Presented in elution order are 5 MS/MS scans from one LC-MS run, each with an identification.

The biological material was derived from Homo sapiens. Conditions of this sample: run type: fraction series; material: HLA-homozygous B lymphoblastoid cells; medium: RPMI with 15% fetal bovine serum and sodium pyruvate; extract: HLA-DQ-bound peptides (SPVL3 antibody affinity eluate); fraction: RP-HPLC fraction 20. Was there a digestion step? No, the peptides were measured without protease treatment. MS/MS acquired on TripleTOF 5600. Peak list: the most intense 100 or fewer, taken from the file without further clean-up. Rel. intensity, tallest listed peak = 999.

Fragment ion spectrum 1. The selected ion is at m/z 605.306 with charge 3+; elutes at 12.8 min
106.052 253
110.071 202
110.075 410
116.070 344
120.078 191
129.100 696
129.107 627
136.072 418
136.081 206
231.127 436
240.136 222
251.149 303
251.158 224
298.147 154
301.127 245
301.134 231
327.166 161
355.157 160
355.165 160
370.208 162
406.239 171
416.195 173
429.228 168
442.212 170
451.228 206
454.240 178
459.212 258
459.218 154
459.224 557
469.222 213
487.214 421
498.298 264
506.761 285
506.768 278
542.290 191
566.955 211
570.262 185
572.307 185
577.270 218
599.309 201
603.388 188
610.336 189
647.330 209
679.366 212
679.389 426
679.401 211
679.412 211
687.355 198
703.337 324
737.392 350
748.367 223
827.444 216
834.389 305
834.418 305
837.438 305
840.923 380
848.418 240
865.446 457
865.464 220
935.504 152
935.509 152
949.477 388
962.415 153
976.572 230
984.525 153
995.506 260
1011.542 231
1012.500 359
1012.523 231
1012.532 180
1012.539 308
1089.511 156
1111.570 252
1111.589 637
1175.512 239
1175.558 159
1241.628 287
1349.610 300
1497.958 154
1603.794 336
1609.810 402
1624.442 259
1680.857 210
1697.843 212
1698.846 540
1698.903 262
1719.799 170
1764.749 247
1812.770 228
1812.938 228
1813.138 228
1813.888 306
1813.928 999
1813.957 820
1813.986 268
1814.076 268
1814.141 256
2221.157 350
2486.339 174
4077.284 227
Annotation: y1 +P at 116.070 | y6 at 703.337 | y8 +FV at 949.477 | b5 at 679.366 | b6 +W at 865.446 | b7 +F at 1012.523 | b7²⁺ at 506.761 | b8 +V at 1111.589 | b13 at 1698.846 | y13-H2O²⁺ at 834.389 | b4-H2O at 498.298 | b6-NH3 at 848.418 | b7-NH3 at 995.506 | b13-H2O at 1680.857 | b13-H2O²⁺ at 840.923 | a7 at 984.525 | precursor-H2O³⁺ at 599.309 | SQKD internal at 459.224 | HYW internal at 487.214 | immonium H at 110.071 | immonium F at 120.078
Top candidate: KHLHYWFVESQKDP
Posterior probability: 0.90
Other possibilities: nothing close
Modifications: none
Formula: C86H120N22O22
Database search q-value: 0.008
Observed mass: 1812.896 Da
Order not shown by the fragments: K1-Y5, E9-D13

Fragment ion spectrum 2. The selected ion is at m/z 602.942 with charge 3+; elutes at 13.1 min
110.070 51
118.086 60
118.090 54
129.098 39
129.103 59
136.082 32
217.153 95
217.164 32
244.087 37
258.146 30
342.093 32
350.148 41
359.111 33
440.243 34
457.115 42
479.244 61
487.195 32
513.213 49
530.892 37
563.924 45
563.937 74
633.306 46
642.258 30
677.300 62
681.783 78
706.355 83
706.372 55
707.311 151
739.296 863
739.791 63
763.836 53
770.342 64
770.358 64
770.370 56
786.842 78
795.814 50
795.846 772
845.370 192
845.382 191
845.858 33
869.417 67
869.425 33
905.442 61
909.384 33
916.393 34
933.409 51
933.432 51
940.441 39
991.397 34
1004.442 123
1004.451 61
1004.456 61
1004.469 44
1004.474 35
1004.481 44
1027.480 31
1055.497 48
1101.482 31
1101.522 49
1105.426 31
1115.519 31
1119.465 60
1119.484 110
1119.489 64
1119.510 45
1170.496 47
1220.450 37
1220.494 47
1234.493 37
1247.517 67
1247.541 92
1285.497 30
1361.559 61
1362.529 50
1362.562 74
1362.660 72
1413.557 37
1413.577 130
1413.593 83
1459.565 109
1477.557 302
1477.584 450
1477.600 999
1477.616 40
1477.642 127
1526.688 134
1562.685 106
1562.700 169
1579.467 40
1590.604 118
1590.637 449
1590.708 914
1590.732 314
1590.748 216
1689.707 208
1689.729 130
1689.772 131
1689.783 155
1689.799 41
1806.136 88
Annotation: y1 +V at 118.086 | y2 +V at 217.153 | b2 +KE at 258.146 | b6 at 770.358 | b7 +Y at 933.409 | b8 +A at 1004.451 | b9 +D at 1119.484 | b10 +Q at 1247.541 | b11 +D at 1362.562 | b11²⁺ at 681.783 | b12 +D at 1477.584 | b12²⁺ at 739.296 | b13²⁺ +L at 795.846 | b14 +V at 1689.729 | b14²⁺ at 845.370 | b6-CH4SO at 706.355 | b7-CH4SO at 869.417 | b7-NH3 at 916.393 | b9-H2O at 1101.482 | b12-CH4SO at 1413.593 | b12-H2O at 1459.565 | b13-H2O²⁺ at 786.842 | HYAD internal at 487.195 | VM[Oxidation]EH internal at 513.213 | immonium H at 110.070 | b12²⁺+i at 739.791
Top candidate: KEVM[Oxidation]EHYADQDDLVV
Posterior probability: 0.98
Other possibilities: nothing close
Modifications: oxidation on M4
Formula: C77H119N19O29S
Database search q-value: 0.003
Observed mass: 1805.804 Da
Order not shown by the fragments: K1-E2, V3-H6

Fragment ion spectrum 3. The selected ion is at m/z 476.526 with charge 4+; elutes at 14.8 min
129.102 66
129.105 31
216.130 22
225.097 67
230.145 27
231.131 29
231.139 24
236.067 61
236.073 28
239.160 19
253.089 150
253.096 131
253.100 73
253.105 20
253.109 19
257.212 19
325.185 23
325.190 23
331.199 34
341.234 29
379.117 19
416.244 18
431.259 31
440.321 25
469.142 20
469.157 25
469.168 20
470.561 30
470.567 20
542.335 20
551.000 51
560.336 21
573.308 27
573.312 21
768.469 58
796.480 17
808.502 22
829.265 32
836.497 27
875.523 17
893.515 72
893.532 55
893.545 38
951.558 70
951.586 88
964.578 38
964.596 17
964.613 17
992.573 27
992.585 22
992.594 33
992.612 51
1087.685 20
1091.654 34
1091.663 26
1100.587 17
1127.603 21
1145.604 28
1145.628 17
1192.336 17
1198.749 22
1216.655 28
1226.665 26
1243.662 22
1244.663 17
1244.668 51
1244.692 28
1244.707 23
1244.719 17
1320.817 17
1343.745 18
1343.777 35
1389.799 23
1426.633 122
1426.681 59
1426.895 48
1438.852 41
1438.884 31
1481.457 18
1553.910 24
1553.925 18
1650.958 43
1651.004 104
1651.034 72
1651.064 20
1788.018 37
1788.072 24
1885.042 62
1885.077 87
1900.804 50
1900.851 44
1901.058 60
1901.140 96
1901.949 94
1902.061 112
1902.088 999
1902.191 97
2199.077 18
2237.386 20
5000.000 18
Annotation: y3 +SKP at 331.199 | y5 +TK at 560.336 | y14 at 1553.925 | y15 +P at 1651.004 | y15³⁺ at 551.000 | y16 +H at 1788.072 | b2 +DH at 253.096 | b10 at 1145.604 | b10²⁺ at 573.308 | b11 +V at 1244.668 | b12 +V at 1343.745 | b16 at 1788.018 | y5-H2O at 542.335 | y14-H2O²⁺ at 768.469 | b10-H2O at 1127.603 | b11-H2O at 1226.665 | a2 at 225.097
Top candidate: DHPNIIRLEGVVTKSKP
Posterior probability: 0.99
Other possibilities: nothing close
Modifications: none
Formula: C84H143N25O25
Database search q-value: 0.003
Observed mass: 1902.075 Da
Order not shown by the fragments: N4-G10, T13-K14, S15-K16

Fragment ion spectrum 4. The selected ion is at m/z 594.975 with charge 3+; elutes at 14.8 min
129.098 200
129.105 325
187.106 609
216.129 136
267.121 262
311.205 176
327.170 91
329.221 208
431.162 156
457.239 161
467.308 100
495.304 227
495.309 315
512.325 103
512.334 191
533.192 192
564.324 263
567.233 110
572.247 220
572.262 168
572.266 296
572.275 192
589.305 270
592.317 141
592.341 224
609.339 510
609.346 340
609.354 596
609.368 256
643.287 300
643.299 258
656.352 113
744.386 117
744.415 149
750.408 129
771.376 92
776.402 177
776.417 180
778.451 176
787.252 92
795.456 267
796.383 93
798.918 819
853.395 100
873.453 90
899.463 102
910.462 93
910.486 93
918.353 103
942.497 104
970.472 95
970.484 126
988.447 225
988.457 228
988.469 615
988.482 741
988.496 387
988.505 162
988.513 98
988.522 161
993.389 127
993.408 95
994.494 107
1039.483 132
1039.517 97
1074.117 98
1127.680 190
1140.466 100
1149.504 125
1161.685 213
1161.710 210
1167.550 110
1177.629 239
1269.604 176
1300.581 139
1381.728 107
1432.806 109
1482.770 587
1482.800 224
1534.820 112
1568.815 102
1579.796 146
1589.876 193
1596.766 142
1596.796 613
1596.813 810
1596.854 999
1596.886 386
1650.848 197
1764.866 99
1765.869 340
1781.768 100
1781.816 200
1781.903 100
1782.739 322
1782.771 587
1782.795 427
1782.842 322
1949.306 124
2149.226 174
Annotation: y2 +PA at 187.106 | y7 at 795.456 | y8 +D at 910.486 | y9 +E at 1039.517 | b3 +SKI at 329.221 | b6 +TQW at 744.415 | b7 +E at 873.453 | b8 +D at 988.469 | b12 at 1482.770 | b13 +N at 1596.813 | b13²⁺ at 798.918 | b3-H2O at 311.205 | b8-H2O at 970.472 | b13-NH3 at 1579.796 | precursor-NH3³⁺ at 589.305 | WED internal at 431.162 | PRLQ internal at 495.309 | PRLQN internal at 609.354
Top candidate: SKITQWEDPRLQNPA
Posterior probability: 0.90
Other possibilities: nothing close
Modifications: none
Formula: C78H123N23O25
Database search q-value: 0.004
Observed mass: 1781.903 Da
Order not shown by the fragments: S1-I3, T4-W6, P9-Q12, P14-A15

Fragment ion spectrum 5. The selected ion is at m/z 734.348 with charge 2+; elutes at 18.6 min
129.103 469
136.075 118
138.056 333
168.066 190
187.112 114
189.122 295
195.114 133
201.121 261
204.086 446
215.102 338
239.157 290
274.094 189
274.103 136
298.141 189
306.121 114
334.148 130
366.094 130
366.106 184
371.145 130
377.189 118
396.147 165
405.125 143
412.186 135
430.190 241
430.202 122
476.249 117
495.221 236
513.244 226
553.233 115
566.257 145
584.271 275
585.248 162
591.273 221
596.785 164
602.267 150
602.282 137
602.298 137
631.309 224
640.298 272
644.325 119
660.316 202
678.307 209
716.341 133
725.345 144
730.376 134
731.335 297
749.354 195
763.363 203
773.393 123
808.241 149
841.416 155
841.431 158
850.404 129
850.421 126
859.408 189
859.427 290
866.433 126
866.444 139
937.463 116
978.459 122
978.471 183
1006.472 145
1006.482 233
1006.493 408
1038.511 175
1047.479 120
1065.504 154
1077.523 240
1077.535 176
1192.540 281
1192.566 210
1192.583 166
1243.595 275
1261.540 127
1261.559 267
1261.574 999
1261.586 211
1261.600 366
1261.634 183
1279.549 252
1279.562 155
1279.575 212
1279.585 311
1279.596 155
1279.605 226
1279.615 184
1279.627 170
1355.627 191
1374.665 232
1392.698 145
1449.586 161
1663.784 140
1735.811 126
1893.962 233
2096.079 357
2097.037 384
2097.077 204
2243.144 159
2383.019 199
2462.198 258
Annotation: y2 +LG at 189.122 | y8 at 866.433 | y9 +A at 937.463 | y10 +T at 1038.511 | b2 +VD at 215.102 | b4 +NT at 430.190 | b6 +TA at 602.282 | b7 +K at 730.376 | b8 +E at 859.408 | b9 +F at 1006.482 | b10 +A at 1077.523 | b11 +D at 1192.540 | b11²⁺ at 596.785 | b12 +S at 1279.585 | b12²⁺ at 640.298 | y6-H2O at 591.273 | b4-H2O at 412.186 | b6-H2O at 584.271 | b6-NH3 at 585.248 | b8-H2O at 841.416 | b12-H2O at 1261.574 | b13-H2O at 1374.665 | precursor-H2O²⁺ at 725.345 | ADS internal at 274.103 | AKEF internal at 476.249
Top candidate: VDNTTAKEFADSLG
Posterior probability: 0.99
Other possibilities: nothing close
Modifications: none
Formula: C62H98N16O25
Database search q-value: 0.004
Observed mass: 1466.681 Da
Order not shown by the fragments: V1-D2, N3-T4, L13-G14